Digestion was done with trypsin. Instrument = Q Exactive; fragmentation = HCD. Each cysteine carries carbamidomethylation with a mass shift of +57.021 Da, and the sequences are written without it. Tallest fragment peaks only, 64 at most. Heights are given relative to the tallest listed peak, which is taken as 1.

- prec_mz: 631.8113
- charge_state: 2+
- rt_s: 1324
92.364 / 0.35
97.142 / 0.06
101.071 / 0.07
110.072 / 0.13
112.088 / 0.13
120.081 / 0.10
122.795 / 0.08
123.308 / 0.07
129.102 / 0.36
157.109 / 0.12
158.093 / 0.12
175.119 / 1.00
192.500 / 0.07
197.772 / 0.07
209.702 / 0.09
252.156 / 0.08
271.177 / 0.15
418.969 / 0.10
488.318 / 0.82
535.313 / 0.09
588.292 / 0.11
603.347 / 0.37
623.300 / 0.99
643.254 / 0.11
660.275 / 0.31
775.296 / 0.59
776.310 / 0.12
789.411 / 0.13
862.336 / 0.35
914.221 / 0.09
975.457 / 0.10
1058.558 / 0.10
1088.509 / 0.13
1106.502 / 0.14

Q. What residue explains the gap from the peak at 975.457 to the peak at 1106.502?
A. They sit 131.045 apart, and that matches methionine (M) (residue mass 131.040).

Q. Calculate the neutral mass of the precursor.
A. Using (m/z − 1.00728) × 2, the mass is 1261.608 Da.

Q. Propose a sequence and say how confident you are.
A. RMGEADDSLLR
Estimated probability: 99%
Could also be: nothing close

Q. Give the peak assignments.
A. immonium R-NH3 112.088, y1-H2O 157.109, y1-NH3 158.093, y1 175.119, y2-NH3 271.177, y4 488.318, y5 603.347, prec-NH3^2 623.300, b6-NH3 643.254, b6 660.275, b7 775.296, y7 789.411, b8 862.336, y9 975.457, b10 1088.509, y10 1106.502

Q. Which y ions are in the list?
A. y1, y4, y5, y7, y9 and y10.